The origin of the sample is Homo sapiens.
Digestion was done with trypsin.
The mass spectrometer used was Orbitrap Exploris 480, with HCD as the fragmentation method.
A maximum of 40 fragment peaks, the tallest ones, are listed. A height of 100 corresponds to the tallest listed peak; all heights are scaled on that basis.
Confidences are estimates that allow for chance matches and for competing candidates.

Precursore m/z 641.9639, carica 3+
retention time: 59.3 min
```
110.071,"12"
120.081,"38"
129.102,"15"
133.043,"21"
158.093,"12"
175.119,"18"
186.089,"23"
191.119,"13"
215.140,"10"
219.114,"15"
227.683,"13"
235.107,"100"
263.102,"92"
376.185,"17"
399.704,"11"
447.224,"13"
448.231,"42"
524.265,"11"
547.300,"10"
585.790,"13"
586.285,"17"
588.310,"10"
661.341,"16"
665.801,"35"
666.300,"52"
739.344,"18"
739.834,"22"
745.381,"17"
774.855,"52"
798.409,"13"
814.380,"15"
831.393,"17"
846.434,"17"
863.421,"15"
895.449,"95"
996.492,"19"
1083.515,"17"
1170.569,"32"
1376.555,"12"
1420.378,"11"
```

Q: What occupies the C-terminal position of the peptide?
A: Arginine, R.

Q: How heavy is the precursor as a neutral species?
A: By the relation M = (m/z − 1.00728) × 3, M is 1922.870 Da.

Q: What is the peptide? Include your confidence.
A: {"DFIAFC[+57.0215]SSTPHNVSWR": "99%"}

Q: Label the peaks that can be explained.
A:
- 235.107: a2+
- 895.449: y7+
- 263.102: b2+
- 774.855: y13++
- 666.300: y11++ iso1
- 448.231: y3+
- 120.081: imm. F
- 665.801: y11++
- 1170.569: y10+
- 133.043: imm. C(cam)
- 996.492: y8+
- 175.119: y1+
- 739.344: y12++
- 1083.515: y9+
- 831.393: y14++
- 376.185: b3+
- 661.341: y5+
- 219.114: int(AF)
- 447.224: b4+
- 585.790: y10++
- 191.119: int(AF-CO)
- 798.409: y6+
- 158.093: y1-NH3+
- 110.071: imm. H
- 399.704: y6++
- 547.300: y4+

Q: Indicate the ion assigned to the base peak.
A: The identity of the m/z 235.107 peak is a2+: the first 2 residues (DF), charge 1+, minus CO.